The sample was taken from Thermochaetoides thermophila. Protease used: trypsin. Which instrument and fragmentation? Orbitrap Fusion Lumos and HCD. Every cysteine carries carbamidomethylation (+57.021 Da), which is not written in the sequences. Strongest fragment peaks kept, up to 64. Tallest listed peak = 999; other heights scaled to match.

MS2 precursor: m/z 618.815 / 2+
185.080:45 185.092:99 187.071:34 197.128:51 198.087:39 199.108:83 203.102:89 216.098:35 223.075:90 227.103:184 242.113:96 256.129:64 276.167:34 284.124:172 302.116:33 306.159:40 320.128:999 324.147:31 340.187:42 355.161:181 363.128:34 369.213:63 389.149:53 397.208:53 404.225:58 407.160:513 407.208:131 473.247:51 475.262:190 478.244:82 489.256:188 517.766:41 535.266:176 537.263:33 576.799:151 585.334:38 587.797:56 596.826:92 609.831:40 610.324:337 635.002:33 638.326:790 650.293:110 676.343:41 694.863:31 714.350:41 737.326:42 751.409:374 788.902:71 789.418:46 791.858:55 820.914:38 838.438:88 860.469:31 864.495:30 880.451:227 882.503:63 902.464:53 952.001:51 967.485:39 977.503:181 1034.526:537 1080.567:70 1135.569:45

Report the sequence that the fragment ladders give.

The precursor, m/z 618.815 with charge state 2+, has neutral mass 1235.615 Da.

Starting from water plus a proton (19.018), the y series reads from the C-terminus:
y2 276.167: +257.149 = possibly E + K, or R + T (order not shown)
y3 404.225: +128.058 = Q
y4 475.262: +71.037 = A
y5 638.326: +163.064 = Y
y6 751.409: +113.083 = L/I
y7 880.451: +129.042 = E
y8 977.503: +97.052 = P
y9 1034.526: +57.023 = G
y10 1135.569: +101.043 = T
The gap from the last y ion to the whole peptide (MH+) is 101.05, which corresponds to T

From these steps alone: TTGPELYAQ{257.149}. Each L may be isoleucine.

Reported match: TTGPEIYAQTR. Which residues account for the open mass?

257.149 = TR (calculated 257.149)
Whole peptide: calculated 1235.615 Da, measured 1235.615.

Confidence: confident
Peak assignments:
| m/z | ion |
|---|---|
| 276.17 | y2 |
| 404.23 | y3 |
| 475.26 | y4 |
| 638.33 | y5 |
| 751.41 | y6 |
| 880.45 | y7 |
| 977.50 | y8 |
| 489.26 | y8 2+ |
| 1034.53 | y9 |
| 517.77 | y9 2+ |
| 1135.57 | y10 |
| 203.10 | b2 |
| 185.09 | b2-H2O |
| 242.11 | b3-H2O |
| 256.13 | int. TGP |
| 284.12 | int. GPE |
| 340.19 | int. PEI |
| 397.21 | int. GPEI |